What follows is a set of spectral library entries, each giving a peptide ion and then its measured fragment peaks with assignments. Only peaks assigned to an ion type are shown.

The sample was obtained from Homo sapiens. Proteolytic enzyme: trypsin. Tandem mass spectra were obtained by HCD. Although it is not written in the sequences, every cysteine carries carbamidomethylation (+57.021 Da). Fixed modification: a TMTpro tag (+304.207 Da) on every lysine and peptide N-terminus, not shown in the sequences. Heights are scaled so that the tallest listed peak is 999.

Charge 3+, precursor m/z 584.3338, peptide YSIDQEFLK
120.080 854 F immonium
136.075 71 Y immonium
173.128 39 int SI-CO
201.123 33 int SI
240.097 45 int QE-H2O
244.092 149 int DQ
258.108 53 int QE
305.213 248 whole tag
440.281 158 a1
451.318 999 y1
468.276 253 b1
527.314 34 a2
537.297 146 b2-H2O
555.308 494 b2
564.402 563 y2
640.396 97 a3
650.382 94 b3-H2O
668.392 378 b3
711.470 235 y3
783.418 491 b4
840.512 39 y4
883.481 33 a5
911.477 169 b5
1012.523 39 a6
1040.519 235 b6
1187.589 38 b7
Assignment confidence: near certain, 99%

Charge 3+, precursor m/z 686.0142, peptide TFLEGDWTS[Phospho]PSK
120.080 140 F immonium
157.097 29 int PS-CO
159.091 999 W immonium
167.081 68 int PS-H2O
185.092 41 int PS
284.087 28 int EGD-H2O
302.098 35 int EGD
305.214 127 whole tag
318.206 164 y3++
352.716 216 y4-H3PO4++
406.261 175 b1
451.318 331 y1
520.340 56 y2-H2O
525.333 58 a2
535.317 62 b2-H2O
538.350 503 y2
553.328 397 b2
635.403 412 y3
638.417 67 a3
666.413 353 b3
704.425 133 y4-H3PO4
767.462 37 a4
795.455 213 b4
805.471 57 y5-H3PO4
852.474 105 b5
949.493 40 b6-H2O
967.502 945 b6
1125.585 88 a7
1153.581 111 b7
1254.627 31 b8
1323.652 40 b9-H3PO4
Assignment confidence: near certain, 99%

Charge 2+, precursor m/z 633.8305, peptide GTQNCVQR
158.092 225 y1-NH3
175.119 999 y1
286.151 271 y2-NH3
303.177 138 y2
344.155 101 int TQN
362.235 126 b1
402.245 123 y3
463.281 204 b2
562.273 117 y4
591.341 331 b3
624.824 151 parent-H2O++
625.317 250 parent-NH3++
659.290 166 y5-NH3
676.317 154 y5
705.385 270 b4
804.376 155 y6
837.418 145 a5
865.412 370 b5
905.422 119 y7
964.483 212 b6
Assignment confidence: near certain, 99%